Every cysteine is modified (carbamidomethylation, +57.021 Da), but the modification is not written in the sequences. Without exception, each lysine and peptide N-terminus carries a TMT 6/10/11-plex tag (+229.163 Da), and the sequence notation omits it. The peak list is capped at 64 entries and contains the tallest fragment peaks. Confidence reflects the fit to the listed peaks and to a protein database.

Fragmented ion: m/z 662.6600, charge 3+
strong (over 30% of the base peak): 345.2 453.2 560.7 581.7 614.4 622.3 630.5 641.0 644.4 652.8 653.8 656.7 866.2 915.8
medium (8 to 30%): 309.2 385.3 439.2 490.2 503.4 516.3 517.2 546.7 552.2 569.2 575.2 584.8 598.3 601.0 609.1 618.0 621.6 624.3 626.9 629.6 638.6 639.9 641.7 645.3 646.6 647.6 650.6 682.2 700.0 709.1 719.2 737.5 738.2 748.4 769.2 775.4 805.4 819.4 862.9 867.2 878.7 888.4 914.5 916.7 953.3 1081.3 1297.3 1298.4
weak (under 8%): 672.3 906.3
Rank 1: GRMDSEQSPSIGYSSR
Confidence: 0.99
Modified residues: only the fixed ones | Error: +5.3 ppm | Bond coverage: 11 of 15 | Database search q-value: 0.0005 | Protein match: Endoribonuclease Dicer (DICER1, Q9UPY3) | Organism: Homo sapiens | Measured neutral mass: 1984.958 Da
Peak labels:
| m/z | ion |
|---|---|
| 345.2 | b4 2+ |
| 656.7 | p-H2O 3+ |
| 866.2 | y8 |
| 652.8 | b10 2+ |
| 560.7 | b8 2+ |
| 453.2 | b6 2+ |
| 517.2 | b7 2+ |
| 569.2 | y5 |
| 1297.3 | y12 |
| 953.3 | y9 |
| 819.4 | b13 2+ |
| 769.2 | y7 |
| 862.9 | b14 2+ |
| 1298.4 | y12 isotope |
| 609.1 | b9 2+ |
| 1081.3 | y10 |
| 385.3 | y7 2+ |
| 709.1 | b11 2+ |
| 867.2 | y8 isotope |
| 682.2 | y6 |
| 738.2 | b12 2+ |
| 906.3 | b15 2+ |
| 672.3 | b4-NH3 |

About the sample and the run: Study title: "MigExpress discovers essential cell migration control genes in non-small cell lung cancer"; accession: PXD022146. Taxon: Homo sapiens. The sample: material: cultured cells (cell lysate); medium: RPMI with 10% FBS. Enzyme: trypsin. Tandem mass spectra were obtained on Orbitrap Fusion Lumos by means of CID fragmentation. Fragment m/z values are accurate only to about 0.5.